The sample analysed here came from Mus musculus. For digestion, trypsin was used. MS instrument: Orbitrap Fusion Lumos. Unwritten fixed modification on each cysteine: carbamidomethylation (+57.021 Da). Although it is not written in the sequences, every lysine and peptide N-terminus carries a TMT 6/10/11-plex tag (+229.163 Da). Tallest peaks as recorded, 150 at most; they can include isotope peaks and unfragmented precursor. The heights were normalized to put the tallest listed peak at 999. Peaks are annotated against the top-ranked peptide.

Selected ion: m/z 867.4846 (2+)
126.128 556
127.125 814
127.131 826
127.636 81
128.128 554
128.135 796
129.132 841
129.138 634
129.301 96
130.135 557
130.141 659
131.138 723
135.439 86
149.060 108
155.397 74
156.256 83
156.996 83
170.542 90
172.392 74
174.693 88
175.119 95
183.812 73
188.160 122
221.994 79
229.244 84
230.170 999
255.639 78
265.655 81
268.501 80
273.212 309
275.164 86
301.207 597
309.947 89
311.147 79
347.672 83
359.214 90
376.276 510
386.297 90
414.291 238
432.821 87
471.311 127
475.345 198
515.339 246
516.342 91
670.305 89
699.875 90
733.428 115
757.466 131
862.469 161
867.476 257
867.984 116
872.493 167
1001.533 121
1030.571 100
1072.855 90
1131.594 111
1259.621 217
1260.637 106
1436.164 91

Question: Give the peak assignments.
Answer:
y1 376.28
y2 475.35
y4 733.43
y5 862.47
b1 301.21
b2 414.29
b3 515.34
b5 757.47
b6 872.49
b7 1001.53
b9 1259.62
a1 273.21
a2 386.30
prec(2+) 867.48
cleaved tag 230.17
reporter 126.13
reporter 127.13
reporter 127.13
reporter 128.13
reporter 128.14
reporter 129.13
reporter 129.14
reporter 130.14
reporter 130.14
reporter 131.14
b3 iso1 516.34
prec(2+) iso1 867.98

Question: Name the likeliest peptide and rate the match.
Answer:
* ALTLEDEEEVK (confidence 99%)

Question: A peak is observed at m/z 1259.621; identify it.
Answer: The m/z 1259.621 peak is b9, meaning the first 9 residues (ALTLEDEEE), charge 1+.

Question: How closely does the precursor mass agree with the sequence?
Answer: The m/z calculates to 867.4823, so the error is +2.7 ppm.

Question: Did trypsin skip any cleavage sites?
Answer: Zero missed sites.

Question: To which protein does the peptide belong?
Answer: 1-phosphatidylinositol 4,5-bisphosphate phosphodiesterase beta-1 (Plcb1, Q9Z1B3), residues 829 to 839 (not unique: other genes encoding it, 1).